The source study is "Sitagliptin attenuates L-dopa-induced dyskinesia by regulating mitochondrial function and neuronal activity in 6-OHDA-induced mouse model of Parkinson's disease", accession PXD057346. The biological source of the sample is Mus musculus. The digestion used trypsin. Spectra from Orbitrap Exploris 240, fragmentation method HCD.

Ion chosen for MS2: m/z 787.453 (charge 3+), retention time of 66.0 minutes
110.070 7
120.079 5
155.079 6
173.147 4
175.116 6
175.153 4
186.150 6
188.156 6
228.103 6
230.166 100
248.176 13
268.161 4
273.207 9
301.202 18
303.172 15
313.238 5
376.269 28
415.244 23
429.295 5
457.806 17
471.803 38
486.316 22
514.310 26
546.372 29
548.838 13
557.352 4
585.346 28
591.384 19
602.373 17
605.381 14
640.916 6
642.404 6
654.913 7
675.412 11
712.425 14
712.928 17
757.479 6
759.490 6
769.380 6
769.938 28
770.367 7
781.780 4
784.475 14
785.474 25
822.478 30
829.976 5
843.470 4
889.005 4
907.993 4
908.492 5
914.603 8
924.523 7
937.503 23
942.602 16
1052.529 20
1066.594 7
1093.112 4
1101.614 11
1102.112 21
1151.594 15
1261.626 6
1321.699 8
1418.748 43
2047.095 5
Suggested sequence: [TMT6plex]-ANVAK[TMT6plex]PGLVDDFEK[Acetyl]K[TMT6plex]
Assignment confidence: 0.90
Modifications: a TMT 6/10/11-plex tag on the N-terminus, a TMT 6/10/11-plex tag on K5, acetylation on K14 and a TMT 6/10/11-plex tag on K15
Molecular formula: C99[13C]12H181N22[15N]3O30
Intensity explained: 71%
Species: Mus musculus
Precursor neutral mass: 2359.337 Da
Residues whose order the peaks leave open: none
Fragment ions: 120.079 = imm(F); 155.079 = internal PG; 230.166 = cleaved tag; 268.161 = internal PGL; 273.207 = a1; 301.202 = b1; 376.269 = y1; 415.244 = b2; 429.295 = internal AK[TMT6plex]; 471.803 = b5++; 486.316 = a3; 514.310 = b3; 546.372 = y2; 548.838 = b7++; 557.352 = a4; 585.346 = b4; 605.381 = b8++; 642.404 = internal NVAK[TMT6plex]; 654.913 = b9++; 675.412 = y3; 712.425 = b10++; 712.928 = b10++ 13C; 769.938 = b11++; 781.780 = p-NH3+++; 822.478 = y4; 843.470 = b12++; 907.993 = b13++; 908.492 = b13++ 13C; 914.603 = a5; 937.503 = y5; 942.602 = b5; 1052.529 = y6; 1151.594 = y7; 1321.699 = y9; 1418.748 = y10